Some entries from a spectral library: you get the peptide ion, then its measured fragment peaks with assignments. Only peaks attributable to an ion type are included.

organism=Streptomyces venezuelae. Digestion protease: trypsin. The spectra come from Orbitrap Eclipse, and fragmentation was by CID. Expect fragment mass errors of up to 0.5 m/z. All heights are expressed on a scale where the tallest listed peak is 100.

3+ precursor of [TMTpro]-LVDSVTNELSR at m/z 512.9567
262.14  16.0 y_2
360.11  42.7 y_6(2+)
375.37  16.7 y_3
400.80  46.8 b_5-18(2+) or y_7-18(2+)
409.74  59.9 y_7(2+) or b_5(2+)
451.38  35.7 b_6-18(2+)
460.32  59.7 b_6(2+)
504.07  83.1 y_4
507.10  61.2 parent-18(3+)
581.87  31.7 b_8(2+)
618.38  31.5 y_5
632.33  17.8 b_3
638.36  16.7 b_9(2+)
682.06  24.6 b_10(2+)
719.46  100.0 y_6 or b_4
818.58  17.1 b_5 or y_7
Match probability: 0.99

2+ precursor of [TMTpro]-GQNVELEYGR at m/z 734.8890
362.31  6.8 b_1
378.20  10.9 y_3-17
395.24  48.7 y_3
473.32  5.6 b_2-17
524.27  8.0 y_4
604.40  9.7 b_3
637.44  48.2 y_5
675.47  3.9 a_4
703.54  22.4 b_4
726.19  63.2 parent-18(2+)
766.50  14.6 y_6
832.55  60.7 b_5
865.55  8.7 y_7
945.63  25.1 b_6
979.63  11.0 y_8
1074.70  100.0 b_7
1107.64  9.3 y_9
1237.75  16.7 b_8
1294.74  12.3 b_9
Match probability: 0.99